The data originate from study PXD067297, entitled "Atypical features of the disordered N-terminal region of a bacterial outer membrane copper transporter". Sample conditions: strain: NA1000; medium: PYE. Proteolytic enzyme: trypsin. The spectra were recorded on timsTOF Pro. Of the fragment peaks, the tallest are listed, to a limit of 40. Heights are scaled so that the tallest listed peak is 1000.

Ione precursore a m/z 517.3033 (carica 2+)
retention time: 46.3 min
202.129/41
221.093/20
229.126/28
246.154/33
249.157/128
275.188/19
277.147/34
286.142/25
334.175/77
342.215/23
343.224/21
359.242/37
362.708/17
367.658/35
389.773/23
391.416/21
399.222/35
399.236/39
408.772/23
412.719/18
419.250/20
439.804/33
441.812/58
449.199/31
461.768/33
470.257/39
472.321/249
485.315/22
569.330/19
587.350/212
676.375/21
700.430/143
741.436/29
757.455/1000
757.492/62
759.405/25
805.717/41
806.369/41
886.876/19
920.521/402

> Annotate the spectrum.
mz,ion
757.455,y7+
920.521,y8+
472.321,y4+
587.350,y5+
700.430,y6+
249.157,a2+
334.175,b3+
359.242,y3+
399.222,GLDI internal
246.154,y2+
449.199,YGLD internal
229.126,y2-NH3+
286.142,GLD internal
342.215,y3-NH3+
221.093,YG internal
569.330,y5-H2O+

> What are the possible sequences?
IYGLDILAR (99%)

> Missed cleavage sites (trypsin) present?
No missed sites.

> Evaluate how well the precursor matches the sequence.
Compared with the calculated m/z (517.3057), the error amounts to -4.6 ppm.

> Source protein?
prephenate dehydratase (CCNA_03028, A0A0H3CAK0), residues 156 to 164.